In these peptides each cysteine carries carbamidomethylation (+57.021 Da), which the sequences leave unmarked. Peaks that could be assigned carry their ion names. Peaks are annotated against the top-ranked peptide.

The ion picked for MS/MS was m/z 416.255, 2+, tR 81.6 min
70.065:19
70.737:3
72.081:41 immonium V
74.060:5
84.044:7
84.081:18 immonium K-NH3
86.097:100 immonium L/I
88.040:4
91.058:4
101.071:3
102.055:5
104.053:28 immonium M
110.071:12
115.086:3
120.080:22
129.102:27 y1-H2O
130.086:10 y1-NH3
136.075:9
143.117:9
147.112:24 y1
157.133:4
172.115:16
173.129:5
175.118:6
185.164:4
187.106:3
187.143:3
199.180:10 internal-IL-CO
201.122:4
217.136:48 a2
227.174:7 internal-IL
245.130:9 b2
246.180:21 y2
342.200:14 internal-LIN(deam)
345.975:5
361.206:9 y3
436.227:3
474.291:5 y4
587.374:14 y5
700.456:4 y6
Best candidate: MILIN(deam)VK
Match probability: 95%
PTMs: deamidation on N5 | Bond coverage: 6 of 6 | Residues whose order the peaks leave open: none

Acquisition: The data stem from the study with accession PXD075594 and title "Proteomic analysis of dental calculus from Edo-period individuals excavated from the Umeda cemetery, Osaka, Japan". Sample details: organism: Homo sapiens; material: dental calculus (archaeological). The protease used was trypsin. Mass spectrometer: Q Exactive Plus. Fragmentation method: HCD.